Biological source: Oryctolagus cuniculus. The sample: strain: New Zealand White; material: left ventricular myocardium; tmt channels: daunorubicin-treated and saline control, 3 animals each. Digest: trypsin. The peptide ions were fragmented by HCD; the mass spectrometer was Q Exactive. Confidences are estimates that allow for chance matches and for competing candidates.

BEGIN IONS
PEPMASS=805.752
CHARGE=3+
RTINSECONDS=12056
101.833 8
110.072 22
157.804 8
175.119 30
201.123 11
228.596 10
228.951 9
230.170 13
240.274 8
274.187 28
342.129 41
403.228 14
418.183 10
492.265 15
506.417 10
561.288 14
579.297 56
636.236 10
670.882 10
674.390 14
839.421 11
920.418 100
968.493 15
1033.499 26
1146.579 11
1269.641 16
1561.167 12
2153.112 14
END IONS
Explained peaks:
* 110.072 = imm H
* 175.119 = y1
* 201.123 = int(VT)
* 230.170 = intact tag
* 274.187 = y2
* 342.129 = int(PED)
* 403.228 = y3
* 492.265 = b2
* 561.288 = b3-H2O
* 579.297 = b3
* 920.418 = b6
* 968.493 = y8
* 1033.499 = b7
* 1146.579 = b8
* 1269.641 = y11
Assignment: [TMT6plex]-DFSPEDIIVTTSNNHIEVR (prob. 99%)
Modifications: a TMT 6/10/11-plex tag on the N-terminus | Theoretical neutral mass: 2414.2281 Da | Explained intensity: 75% | Backbone bonds with an ion: 9 of 18 | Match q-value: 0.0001 | From protein: Heat shock protein beta-7 (HSPB7, G1T039) | Protein positions: 90-108 | Taxon: Oryctolagus cuniculus | Residues whose order the peaks leave open: D1-F2, P4-D6, V9-T11, S12-I16